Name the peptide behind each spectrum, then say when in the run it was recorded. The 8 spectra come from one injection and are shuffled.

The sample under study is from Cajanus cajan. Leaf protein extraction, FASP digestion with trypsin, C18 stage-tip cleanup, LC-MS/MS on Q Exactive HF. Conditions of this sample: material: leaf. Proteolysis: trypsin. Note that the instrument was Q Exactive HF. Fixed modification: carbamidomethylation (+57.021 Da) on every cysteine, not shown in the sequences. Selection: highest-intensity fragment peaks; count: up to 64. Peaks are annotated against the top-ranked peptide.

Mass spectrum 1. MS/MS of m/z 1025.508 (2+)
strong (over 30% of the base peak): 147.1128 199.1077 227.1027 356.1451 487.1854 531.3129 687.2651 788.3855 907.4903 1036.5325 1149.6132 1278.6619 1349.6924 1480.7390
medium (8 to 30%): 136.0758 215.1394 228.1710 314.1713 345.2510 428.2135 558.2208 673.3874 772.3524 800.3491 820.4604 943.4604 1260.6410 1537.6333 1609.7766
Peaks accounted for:
147.1128 y1
345.2510 y3
531.3129 y5
673.3874 y7
820.4604 y8
907.4903 y9
1036.5325 y10
1149.6132 y11
1278.6619 y12
1349.6924 y13
1480.7390 y14
1609.7766 y15
215.1394 b2
772.3524 b7
228.1710 y2-18
1260.6410 y12-18
199.1077 int(TP)
227.1027 int(PE)
314.1713 int(AEL)
356.1451 int(PEE)
487.1854 int(PEEM)
558.2208 int(PEEMA)
687.2651 int(PEEMAE)
Possible sequences: {"LTPEEMAELESFAAADVVK": "firm, 99%"}
RT: 104.0 min

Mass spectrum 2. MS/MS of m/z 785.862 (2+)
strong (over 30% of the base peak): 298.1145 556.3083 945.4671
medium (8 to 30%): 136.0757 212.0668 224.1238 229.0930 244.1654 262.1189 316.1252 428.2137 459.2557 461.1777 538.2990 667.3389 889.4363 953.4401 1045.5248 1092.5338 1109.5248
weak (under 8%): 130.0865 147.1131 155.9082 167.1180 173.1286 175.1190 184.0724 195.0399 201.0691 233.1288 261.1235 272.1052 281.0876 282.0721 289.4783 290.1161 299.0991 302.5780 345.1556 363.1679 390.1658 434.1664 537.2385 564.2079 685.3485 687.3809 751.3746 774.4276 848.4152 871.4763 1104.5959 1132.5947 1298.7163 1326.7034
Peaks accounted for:
147.1131 y1
459.2557 y5
556.3083 y6
685.3485 y7
848.4152 y8
945.4671 y9
1092.5338 y10
229.0930 b2
316.1252 b3
130.0865 y1-17
538.2990 y6-18
667.3389 y7-18
212.0668 b2-17
298.1145 b3-18
299.0991 b3-17
461.1777 b4-18
233.1288 int(PY-28)
261.1235 int(PY)
390.1658 int(PYE)
136.0757 imm. Y
Possible sequences: {"NNSYFPYEPPAGSK": "firm, 99%"}
Apparently also in the isolation window: FNTVGVSDAISM(ox)GTR (2+, m/z 785.88): y1 175.1190, b2 262.1189, b3 363.1679, y7 751.3746, y9 953.4401, y11 1109.5248
RT: 62.2 min

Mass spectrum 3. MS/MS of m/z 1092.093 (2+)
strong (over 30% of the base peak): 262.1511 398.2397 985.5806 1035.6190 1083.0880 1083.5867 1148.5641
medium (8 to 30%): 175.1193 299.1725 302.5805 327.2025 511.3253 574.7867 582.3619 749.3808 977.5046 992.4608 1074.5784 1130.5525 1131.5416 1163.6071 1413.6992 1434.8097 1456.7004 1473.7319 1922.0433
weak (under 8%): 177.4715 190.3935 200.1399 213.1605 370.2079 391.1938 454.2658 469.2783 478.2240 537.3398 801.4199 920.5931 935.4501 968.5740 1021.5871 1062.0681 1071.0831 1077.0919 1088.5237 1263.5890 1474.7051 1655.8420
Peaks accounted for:
175.1193 y1
262.1511 y2
391.1938 y3
478.2240 y4
749.3808 y7
935.4501 y9
1148.5641 y11
574.7867 y11^2+
1263.5890 y12
1473.7319 y14
801.4199 y15^2+
213.1605 b2
327.2025 b3
398.2397 b4
511.3253 b5
582.3619 b6
920.5931 b9
1035.6190 b10
1434.8097 b14
1922.0433 b19
1130.5525 y11-18
1131.5416 y11-17
1456.7004 y14-17
1655.8420 y16-17
977.5046 y19-17^2+
1083.0880 p-18^2+
1083.5867 p-17^2+
200.1399 int(AK)
299.1725 int(INA)
370.2079 int(NALA)
454.2658 int(KPID)
Possible sequences: {"VINALAKPIDGRGEISASESR": "firm, 99%"}
RT: 52.7 min

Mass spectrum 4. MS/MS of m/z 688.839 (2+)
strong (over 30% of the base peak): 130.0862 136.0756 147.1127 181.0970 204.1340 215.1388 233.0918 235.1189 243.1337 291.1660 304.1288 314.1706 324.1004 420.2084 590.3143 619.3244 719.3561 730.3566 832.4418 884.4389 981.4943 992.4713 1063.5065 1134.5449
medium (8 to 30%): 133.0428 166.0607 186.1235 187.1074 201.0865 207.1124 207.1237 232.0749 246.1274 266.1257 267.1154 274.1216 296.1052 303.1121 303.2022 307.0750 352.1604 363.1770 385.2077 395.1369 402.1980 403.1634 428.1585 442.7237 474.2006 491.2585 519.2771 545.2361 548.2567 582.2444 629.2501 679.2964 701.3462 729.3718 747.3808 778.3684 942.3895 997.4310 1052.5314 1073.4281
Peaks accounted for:
147.1127 y1
204.1340 y2
291.1660 y3
420.2084 y4
519.2771 y5
590.3143 y6
719.3561 y7
832.4418 y8
992.4713 y9
1063.5065 y10
1134.5449 y11
243.1337 b2
314.1706 b3
385.2077 b4
545.2361 b5
130.0862 y1-17
186.1235 y2-18
187.1074 y2-17
402.1980 y4-18
701.3462 y7-18
215.1388 a2
201.0865 int(EA)
232.0749 int(AC)
246.1274 int(CI-28)
274.1216 int(CI)
303.1121 int(AAC)
403.1634 int(CIE)
474.2006 int(ACIE)
133.0428 imm. C(cam)
Possible sequences: {"LEAACIEAVESGK": "firm, 99%"}
RT: 56.8 min

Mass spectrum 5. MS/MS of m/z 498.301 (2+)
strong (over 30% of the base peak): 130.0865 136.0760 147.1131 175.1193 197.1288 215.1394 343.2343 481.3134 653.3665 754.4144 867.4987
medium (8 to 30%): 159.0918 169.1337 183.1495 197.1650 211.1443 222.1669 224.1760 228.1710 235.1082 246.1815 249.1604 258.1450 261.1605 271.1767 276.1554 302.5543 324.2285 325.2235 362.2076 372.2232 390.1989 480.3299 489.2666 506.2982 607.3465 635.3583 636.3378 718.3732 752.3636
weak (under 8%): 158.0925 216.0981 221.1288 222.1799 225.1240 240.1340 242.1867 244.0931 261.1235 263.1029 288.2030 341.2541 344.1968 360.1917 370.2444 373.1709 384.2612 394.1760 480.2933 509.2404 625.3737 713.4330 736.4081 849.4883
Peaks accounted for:
147.1131 y1
246.1815 y2
343.2343 y3
506.2982 y4
607.3465 y5
754.4144 y6
867.4987 y7
242.1867 b2
653.3665 b5
849.4883 b7
130.0865 y1-17
228.1710 y2-18
325.2235 y3-18
489.2666 y4-17
736.4081 y6-18
224.1760 b2-18
635.3583 b5-18
636.3378 b5-17
625.3737 a5
169.1337 int(PV-28)
197.1288 int(PV)
261.1235 int(YP)
261.1605 int(LF)
344.1968 int(LFT-18)
360.1917 int(YPV)
362.2076 int(LFT)
509.2404 int(FTYP)
136.0760 imm. Y
Possible sequences: {"KLFTYPVK": "firm, 99%"}
RT: 51.0 min

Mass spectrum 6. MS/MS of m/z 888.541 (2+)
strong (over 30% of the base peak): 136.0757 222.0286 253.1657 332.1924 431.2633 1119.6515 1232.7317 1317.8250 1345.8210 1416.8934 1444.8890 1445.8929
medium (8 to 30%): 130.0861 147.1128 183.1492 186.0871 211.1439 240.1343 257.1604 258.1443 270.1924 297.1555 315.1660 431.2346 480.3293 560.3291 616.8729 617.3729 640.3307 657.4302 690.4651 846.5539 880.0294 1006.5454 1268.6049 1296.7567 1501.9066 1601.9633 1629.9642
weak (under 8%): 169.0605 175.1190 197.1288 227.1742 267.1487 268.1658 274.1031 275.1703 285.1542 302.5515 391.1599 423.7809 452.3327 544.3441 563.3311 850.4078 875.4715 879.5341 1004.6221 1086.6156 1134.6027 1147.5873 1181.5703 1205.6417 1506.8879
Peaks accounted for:
147.1128 y1
275.1703 y2
332.1924 y3
431.2633 y4
544.3441 y5
657.4302 y6
1086.6156 y11
1296.7567 y13
1506.8879 y15
270.1924 b2
480.3293 b4
690.4651 b6
846.5539 b8
423.7809 b8^2+
1004.6221 b10
1119.6515 b11
560.3291 b11^2+
1232.7317 b12
616.8729 b12^2+
1345.8210 b13
1444.8890 b14
1501.9066 b15
1629.9642 b16
130.0861 y1-17
257.1604 y2-18
258.1443 y2-17
315.1660 y3-17
253.1657 b2-17
452.3327 a4
1317.8250 a13
1416.8934 a14
1601.9633 a16
879.5341 p-18^2+
880.0294 p-17^2+
183.1492 int(PI-28)
186.0871 int(GQ)
211.1439 int(PI)
227.1742 int(LL)
268.1658 int(PIG)
274.1031 int(SAD)
285.1542 int(VGQ)
617.3729 b12^2+ M+1
1445.8929 b14 M+1
Possible sequences: {"LRPIPIGVSADLLVGQK": "firm, 99%"}
RT: 87.7 min

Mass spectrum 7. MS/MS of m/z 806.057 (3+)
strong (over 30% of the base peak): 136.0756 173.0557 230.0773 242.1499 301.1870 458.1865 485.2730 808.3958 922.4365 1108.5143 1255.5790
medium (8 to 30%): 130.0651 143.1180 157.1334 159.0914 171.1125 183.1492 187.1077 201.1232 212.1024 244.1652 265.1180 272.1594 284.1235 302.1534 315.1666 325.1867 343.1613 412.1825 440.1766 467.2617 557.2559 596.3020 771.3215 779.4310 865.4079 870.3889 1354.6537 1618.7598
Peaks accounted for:
301.1870 y3
485.2730 y5
808.3958 y8
922.4365 y9
1108.5143 y10
1255.5790 y11
1354.6537 y12
1618.7598 y14
173.0557 b2
230.0773 b3
343.1613 b4
458.1865 b5
557.2559 b6
187.1077 y2-17
467.2617 y5-18
596.3020 y6-18
865.4079 y15-17^2+
440.1766 b5-18
315.1666 a4
143.1180 int(GL-28)
171.1125 int(GL)
242.1499 int(IQ)
265.1180 int(TY)
136.0756 imm. Y
159.0914 imm. W
Possible sequences: {"DGGLDVIQTYVFWNGHEPSPGK": "firm, 99%"}
RT: 99.5 min

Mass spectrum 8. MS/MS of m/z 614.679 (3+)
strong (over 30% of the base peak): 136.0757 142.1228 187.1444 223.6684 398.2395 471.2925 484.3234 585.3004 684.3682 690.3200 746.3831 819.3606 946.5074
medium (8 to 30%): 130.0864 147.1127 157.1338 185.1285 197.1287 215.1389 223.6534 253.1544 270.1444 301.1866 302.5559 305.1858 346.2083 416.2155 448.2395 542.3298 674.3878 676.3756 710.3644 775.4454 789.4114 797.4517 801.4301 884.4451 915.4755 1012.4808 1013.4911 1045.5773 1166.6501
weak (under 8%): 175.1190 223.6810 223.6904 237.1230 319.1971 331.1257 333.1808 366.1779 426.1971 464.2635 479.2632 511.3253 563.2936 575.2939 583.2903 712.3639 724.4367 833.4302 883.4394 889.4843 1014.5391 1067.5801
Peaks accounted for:
147.1127 y1
319.1971 y3
448.2395 y4
585.3004 y5
684.3682 y6
797.4517 y7
1067.5801 y10
1166.6501 y11
185.1285 b2
563.2936 b6
676.3756 b7
775.4454 b8
946.5074 b10
1045.5773 b11
130.0864 y1-17
301.1866 y3-18
157.1338 a2
366.1779 int(VHE)
479.2632 int(IVHE)
Possible sequences: {"LASGPHIVGNVIVHETAK": "firm, 99%"}
RT: 54.1 min